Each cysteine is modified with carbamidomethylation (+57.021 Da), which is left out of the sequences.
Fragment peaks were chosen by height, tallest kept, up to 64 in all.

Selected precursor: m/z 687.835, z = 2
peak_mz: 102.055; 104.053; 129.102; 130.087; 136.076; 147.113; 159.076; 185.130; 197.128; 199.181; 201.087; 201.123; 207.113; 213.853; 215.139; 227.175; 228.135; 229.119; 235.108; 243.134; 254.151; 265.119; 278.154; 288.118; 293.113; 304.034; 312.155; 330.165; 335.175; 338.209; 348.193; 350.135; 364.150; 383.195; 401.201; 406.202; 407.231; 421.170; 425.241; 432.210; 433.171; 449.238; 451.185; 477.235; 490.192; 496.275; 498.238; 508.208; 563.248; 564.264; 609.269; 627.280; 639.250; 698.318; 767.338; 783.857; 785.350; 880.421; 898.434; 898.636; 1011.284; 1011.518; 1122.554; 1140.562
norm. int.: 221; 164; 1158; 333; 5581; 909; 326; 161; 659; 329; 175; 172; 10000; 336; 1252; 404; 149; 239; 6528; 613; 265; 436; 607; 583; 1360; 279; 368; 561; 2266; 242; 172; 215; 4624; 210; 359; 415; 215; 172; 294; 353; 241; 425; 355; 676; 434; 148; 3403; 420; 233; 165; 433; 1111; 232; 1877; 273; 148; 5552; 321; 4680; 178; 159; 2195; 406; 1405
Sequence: AYEILSAEYGMK
Conf.: 0.99
Modified residues: none
Calculated mass: 1373.6537 Da
Intensity explained: 89%
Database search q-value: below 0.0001
Source protein: Phosphoenolpyruvate synthase (ppsA, A0AAI8QG50)
Peak assignments: 102.055 [imm. E]; 104.053 [imm. M]; 129.102 [y1-H2O]; 130.087 [y1-NH3]; 136.076 [imm. Y]; 147.113 [y1]; 159.076 [int SA]; 199.181 [int IL-CO]; 201.087 [int AE]; 201.123 [int LS]; 207.113 [a2]; 215.139 [int EI-CO]; 227.175 [int IL]; 235.108 [b2]; 243.134 [int EI]; 265.119 [int YE-CO]; 278.154 [y2]; 288.118 [int SAE]; 293.113 [int YE]; 335.175 [y3]; 350.135 [int EYG]; 364.150 [b3]; 401.201 [int LSAE]; 421.170 [int AEYG]; 449.238 [a4]; 451.185 [int SAEY]; 477.235 [b4]; 498.238 [y4]; 609.269 [y5-H2O]; 627.280 [y5]; 698.318 [y6]; 767.338 [y7-H2O]; 785.350 [y7]; 880.421 [y8-H2O]; 898.434 [y8]; 1011.518 [y9]; 1122.554 [y10-H2O]; 1140.562 [y10]

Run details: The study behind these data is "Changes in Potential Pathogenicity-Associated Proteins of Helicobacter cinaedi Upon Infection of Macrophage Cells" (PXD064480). This sample is of Helicobacter cinaedi CCUG 18818 = ATCC BAA-847 origin. Sample conditions: strain: ATCC BAA-847. Proteins were cut into peptides with trypsin. The measurements were made on Q Exactive HF.